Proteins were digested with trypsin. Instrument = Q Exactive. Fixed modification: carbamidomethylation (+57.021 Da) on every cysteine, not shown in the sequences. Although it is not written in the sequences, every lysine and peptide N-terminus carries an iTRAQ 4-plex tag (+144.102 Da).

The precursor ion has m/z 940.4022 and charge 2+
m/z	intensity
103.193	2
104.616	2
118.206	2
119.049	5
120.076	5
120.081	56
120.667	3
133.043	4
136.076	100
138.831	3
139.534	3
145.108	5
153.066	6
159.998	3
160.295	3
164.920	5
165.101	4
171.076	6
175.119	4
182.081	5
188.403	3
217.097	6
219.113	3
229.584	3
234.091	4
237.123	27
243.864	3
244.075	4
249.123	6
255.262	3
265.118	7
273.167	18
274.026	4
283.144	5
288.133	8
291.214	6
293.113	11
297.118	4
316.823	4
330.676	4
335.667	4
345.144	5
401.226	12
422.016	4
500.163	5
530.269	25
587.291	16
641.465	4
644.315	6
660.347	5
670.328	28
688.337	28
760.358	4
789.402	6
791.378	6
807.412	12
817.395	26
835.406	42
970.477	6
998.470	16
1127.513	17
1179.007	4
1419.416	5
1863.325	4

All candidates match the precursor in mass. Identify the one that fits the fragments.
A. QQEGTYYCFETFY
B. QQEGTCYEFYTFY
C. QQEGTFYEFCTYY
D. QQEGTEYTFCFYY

Choose C, QQEGTFYEFCTYY. Counting the matched b and y ions gives 6 for A, 6 for B, 10 for C and 8 for D.

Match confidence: 99%
Explained peaks:
182.081,y1+ +Y
345.144,y2+ +Y
273.167,b1+ +Q
401.226,b2+ +Q
530.269,b3+ +E
587.291,b4+ +G
688.337,b5+ +T
835.406,b6+ +F
998.470,b7+ +Y
1127.513,b8+ +E
670.328,b5-H2O+
817.395,b6-H2O+
660.347,a5+
807.412,a6+
970.477,a7+
237.123,internal TY-CO
249.123,internal TF
265.118,internal TY
293.113,internal YE
120.081,imm. F
133.043,imm. C(cam)
136.076,imm. Y
145.108,intact tag